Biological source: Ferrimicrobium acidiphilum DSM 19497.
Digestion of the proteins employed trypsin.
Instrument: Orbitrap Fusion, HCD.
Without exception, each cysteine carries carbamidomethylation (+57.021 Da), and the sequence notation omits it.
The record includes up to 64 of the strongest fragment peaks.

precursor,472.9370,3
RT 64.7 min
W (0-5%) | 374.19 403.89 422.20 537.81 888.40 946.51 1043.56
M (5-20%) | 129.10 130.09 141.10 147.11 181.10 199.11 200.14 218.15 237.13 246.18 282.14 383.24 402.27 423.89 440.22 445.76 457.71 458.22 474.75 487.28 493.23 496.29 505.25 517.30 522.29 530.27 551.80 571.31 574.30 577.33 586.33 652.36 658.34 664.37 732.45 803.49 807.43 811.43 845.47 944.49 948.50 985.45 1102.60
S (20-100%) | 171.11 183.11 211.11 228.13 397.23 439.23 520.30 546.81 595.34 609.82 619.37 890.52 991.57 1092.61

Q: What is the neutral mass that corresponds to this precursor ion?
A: Subtract 1.00728 from the m/z and multiply the result by 3: 1415.789 Da.

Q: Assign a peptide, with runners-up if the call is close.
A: INPTTSAIVHHVK
Est. probability: 0.99

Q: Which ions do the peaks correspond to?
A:
y11++	595.34
y9+	991.57
b2+	228.13
y11+++	397.23
y5+	619.37
y4+	520.30
y8+	890.52
b2-NH3+	211.11
y10+	1092.61
y10++	546.81
y6+	732.45
y9++	496.29
y3+	383.24
y7+	803.49
a2+	200.14
y12++	652.36
y1+	147.11
y11-H2O++	586.33
y9-H2O++	487.28
y1-H2O+	129.10
internal-PTTSA	458.22
y1-NH3+	130.09
internal-PTTSAI	571.31
y2+	246.18
y8++	445.76
internal-VH	237.13
internal-VHH	374.19
y10-H2O++	537.81
Looks chimeric with: TPAAQHFFDALAK (3+), giving b2+ 199.11, y2+ 218.15, y4+ 402.27, y5+ 517.30, y6+ 664.37, y7+ 811.43, y8+ 948.50